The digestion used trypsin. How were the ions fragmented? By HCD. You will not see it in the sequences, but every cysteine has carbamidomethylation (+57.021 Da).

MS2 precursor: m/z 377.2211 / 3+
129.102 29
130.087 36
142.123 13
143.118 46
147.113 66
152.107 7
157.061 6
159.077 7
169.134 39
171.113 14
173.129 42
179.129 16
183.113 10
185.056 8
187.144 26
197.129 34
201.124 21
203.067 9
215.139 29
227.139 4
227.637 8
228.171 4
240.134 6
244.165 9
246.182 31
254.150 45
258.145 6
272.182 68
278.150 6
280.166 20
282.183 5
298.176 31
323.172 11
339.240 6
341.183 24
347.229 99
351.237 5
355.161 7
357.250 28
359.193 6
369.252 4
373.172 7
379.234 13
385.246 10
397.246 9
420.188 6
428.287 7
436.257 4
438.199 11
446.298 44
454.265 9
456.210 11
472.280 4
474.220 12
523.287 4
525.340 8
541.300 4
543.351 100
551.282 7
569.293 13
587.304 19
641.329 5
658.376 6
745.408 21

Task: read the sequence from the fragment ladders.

Neutral mass 1128.641 Da (precursor m/z 377.2211, 3+).

The y series goes from the C-terminus, and its starting value is water plus a proton (19.018):
y1 147.113: +128.095 = K
y2 246.182: +99.069 = V
y3 347.229: +101.047 = T
y4 446.298: +99.069 = V
y5 543.351: +97.053 = P
y6 658.376: +115.025 = D
y7 745.408: +87.032 = S
How far from the last y ion to MH+? 384.24 = unidentified residues

b series, N-terminal end first, starting from the mass of a proton (1.007):
b2 215.139: +214.132 = a gap that could be L/I + T
b4 385.246: +170.107 = a gap that could be A + V, or G + L/I
b5 472.280: +87.034 = S
b6 587.304: +115.024 = D

What the steps support is <214.132><170.107>SDPVTVK; they leave the rest open.

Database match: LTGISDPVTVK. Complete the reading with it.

LT weighs 214.132, for the gap of 214.132.
GI weighs 170.106, for the gap of 170.107.
Peptide mass: 1128.639 Da (calculated).

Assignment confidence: 0.99
Explained peaks: 147.113 [y1]; 246.182 [y2]; 347.229 [y3]; 446.298 [y4]; 543.351 [y5]; 272.182 [y5^2]; 658.376 [y6]; 745.408 [y7]; 215.139 [b2]; 385.246 [b4]; 472.280 [b5]; 587.304 [b6]; 129.102 [y1-18]; 130.087 [y1-17]; 228.171 [y2-18]; 428.287 [y4-18]; 525.340 [y5-18]; 197.129 [b2-18]; 254.150 [b3-18]; 454.265 [b5-18]; 569.293 [b6-18]; 187.144 [a2]; 244.165 [a3]; 357.250 [a4]; 143.118 [int. GI-28]; 159.077 [int. TG]; 171.113 [int. GI]; 173.129 [int. IS-28]; 183.113 [int. IS-18]; 185.056 [int. SD-18]; 201.124 [int. IS]; 203.067 [int. SD]; 240.134 [int. GIS-18]; 258.145 [int. GIS]; 280.166 [int. PVT-18]; 298.176 [int. PVT]; 359.193 [int. TGIS]; 373.172 [int. GISD]; 397.246 [int. PVTV]